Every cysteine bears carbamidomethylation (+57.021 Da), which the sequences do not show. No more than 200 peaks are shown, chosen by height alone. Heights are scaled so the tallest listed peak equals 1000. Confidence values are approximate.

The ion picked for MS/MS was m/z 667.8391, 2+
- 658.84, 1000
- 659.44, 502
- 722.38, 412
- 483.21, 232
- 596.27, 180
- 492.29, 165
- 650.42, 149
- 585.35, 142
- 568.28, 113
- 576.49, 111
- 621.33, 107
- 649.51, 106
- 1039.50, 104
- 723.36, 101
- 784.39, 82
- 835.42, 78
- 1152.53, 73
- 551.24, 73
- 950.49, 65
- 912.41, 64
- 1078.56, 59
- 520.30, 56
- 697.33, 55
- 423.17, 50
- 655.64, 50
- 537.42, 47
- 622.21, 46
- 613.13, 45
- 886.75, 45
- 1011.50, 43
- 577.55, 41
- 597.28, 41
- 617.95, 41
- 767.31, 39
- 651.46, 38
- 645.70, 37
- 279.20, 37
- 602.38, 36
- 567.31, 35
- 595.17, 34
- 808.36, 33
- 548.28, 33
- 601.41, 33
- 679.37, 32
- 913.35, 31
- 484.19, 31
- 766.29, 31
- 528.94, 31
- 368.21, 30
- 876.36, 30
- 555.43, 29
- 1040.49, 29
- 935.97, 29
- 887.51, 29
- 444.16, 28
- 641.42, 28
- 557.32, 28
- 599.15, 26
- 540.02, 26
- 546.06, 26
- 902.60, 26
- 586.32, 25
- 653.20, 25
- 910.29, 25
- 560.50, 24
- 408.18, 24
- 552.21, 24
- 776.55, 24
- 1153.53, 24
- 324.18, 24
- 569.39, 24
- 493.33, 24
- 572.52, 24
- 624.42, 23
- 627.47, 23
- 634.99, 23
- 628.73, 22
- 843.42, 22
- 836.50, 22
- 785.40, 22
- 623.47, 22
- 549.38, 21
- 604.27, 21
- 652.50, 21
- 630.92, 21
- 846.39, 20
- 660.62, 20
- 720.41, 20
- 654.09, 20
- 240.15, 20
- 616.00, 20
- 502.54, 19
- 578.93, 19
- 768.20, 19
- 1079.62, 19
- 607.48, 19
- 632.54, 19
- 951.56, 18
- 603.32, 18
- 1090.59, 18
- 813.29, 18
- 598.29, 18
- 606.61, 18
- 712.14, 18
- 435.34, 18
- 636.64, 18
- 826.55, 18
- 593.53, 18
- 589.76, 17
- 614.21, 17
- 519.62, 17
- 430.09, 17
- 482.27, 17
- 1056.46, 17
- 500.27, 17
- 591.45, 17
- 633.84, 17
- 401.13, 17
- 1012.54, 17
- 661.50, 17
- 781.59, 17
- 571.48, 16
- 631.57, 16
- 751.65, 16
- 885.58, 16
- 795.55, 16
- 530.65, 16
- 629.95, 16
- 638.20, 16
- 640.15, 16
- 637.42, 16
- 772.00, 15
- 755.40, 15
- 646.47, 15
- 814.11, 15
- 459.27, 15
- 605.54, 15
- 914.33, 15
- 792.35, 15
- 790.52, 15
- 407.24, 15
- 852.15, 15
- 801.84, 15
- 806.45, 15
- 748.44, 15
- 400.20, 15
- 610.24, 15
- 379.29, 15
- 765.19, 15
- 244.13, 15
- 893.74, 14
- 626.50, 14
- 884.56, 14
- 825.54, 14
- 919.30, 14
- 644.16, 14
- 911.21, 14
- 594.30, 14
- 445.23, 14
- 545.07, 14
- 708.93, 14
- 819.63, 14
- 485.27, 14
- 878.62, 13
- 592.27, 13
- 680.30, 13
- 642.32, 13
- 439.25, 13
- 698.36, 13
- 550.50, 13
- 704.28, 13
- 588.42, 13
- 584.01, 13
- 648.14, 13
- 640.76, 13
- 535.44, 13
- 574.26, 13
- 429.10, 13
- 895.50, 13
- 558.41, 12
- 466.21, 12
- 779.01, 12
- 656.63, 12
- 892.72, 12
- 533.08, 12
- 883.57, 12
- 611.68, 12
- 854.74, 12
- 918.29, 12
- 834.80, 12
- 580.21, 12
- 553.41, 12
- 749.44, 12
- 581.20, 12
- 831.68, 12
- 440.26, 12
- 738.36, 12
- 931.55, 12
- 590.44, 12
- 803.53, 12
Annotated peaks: 658.84 p-H2O(2+), 722.38 y6, 483.21 b4-NH3, 596.27 b5-NH3, 492.29 y4, 585.35 b10(2+) or a5, 576.49 b10-H2O(2+), 621.33 y5, 1039.50 b9-NH3, 723.36 y6 13C, 835.42 y7, 1152.53 b10-NH3, 950.49 y8, 1078.56 y9, 697.33 b6-NH3, 622.21 y5 13C, 597.28 b5-NH3 13C, 279.20 y2, 484.19 b4-NH3 13C, 368.21 b3-NH3, 1040.49 b9-NH3 13C, 1153.53 b10-NH3 13C, 493.33 y4 13C, 843.42 b7, 836.50 y7 13C, 1079.62 y9 13C, 951.56 y8 13C, 698.36 b6-NH3 13C
Best match: QQQDITEGRLF (confident)
Calculated mass: 1333.6626 Da | Intensity explained: 42% | Source protein: FRAS1-related extracellular matrix protein 2 (FREM2, Q5SZK8) | Residues: 644-654

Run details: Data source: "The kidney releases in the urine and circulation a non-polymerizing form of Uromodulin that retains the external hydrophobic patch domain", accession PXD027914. The sample analysed here came from Homo sapiens. The sample: method: Orbitrap Fusion Lumos, chymotrypsin digest, CID. Enzyme: chymotrypsin. Fragmentation was carried out by CID. Expect fragment mass errors of up to 0.5 m/z.